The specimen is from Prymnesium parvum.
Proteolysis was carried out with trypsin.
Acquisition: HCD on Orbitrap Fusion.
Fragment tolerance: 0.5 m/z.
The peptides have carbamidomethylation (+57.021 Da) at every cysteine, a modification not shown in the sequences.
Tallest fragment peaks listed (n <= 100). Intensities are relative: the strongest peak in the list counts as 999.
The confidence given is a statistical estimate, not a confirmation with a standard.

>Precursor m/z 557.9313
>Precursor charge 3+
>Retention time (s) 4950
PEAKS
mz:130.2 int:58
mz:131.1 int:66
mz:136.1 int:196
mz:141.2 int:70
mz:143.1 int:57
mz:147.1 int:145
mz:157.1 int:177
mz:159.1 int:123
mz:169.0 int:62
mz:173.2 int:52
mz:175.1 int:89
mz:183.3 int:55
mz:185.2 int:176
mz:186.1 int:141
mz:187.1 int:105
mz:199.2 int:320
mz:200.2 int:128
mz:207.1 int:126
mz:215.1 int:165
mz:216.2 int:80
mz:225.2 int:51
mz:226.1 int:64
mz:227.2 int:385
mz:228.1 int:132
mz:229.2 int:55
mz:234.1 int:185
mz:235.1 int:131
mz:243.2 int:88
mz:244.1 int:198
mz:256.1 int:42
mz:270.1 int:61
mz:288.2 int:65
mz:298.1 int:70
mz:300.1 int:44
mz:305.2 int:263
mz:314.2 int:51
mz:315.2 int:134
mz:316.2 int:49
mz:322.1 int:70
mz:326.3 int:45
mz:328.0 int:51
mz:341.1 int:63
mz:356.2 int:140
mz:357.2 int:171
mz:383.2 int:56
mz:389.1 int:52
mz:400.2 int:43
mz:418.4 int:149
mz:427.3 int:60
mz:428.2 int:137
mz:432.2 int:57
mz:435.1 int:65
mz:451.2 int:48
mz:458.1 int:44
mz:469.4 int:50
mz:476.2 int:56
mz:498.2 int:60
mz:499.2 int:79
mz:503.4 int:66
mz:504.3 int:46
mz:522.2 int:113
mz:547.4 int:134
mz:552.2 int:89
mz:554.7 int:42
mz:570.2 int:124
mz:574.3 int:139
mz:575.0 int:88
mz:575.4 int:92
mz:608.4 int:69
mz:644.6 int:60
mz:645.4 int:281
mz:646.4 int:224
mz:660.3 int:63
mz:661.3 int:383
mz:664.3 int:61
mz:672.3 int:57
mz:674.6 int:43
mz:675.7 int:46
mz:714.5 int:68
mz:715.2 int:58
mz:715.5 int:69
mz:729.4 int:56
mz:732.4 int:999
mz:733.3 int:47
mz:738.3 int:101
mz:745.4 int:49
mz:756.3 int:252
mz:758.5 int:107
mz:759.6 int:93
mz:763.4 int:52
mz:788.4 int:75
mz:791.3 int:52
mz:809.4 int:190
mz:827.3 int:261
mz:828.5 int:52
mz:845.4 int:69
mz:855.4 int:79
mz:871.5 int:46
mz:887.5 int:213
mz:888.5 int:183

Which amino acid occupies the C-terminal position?
Lysine, symbol K.

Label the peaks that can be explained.
- 732.4: y7
- 661.3: y6
- 305.2: y3
- 827.3: b8
- 756.3: b7
- 136.1: imm(Y)
- 234.1: y2
- 418.4: y4
- 147.1: y1
- 547.4: y5
- 207.1: a2
- 570.2: b5
- 738.3: b7-H2O
- 322.1: b3
- 845.4: y8
- 288.2: y3-NH3
- 828.5: b8 13C
- 451.2: b4-H2O
- 733.3: y7 13C
- 400.2: y4-H2O

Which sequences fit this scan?
YASM(+15.99)TADAIANELASK (firm)

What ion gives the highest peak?
The peak at m/z 732.4 is y7: the last 7 residues (ANELASK), charge 1+.

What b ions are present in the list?
b3, b5, b7 and b8.

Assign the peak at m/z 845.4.
The signal at m/z 845.4 corresponds to y8, namely the last 8 residues (IANELASK), charge 1+.

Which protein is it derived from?
methionine adenosyltransferase (AB1Y20_005107, A0AB34J5M7), residues 448 to 463.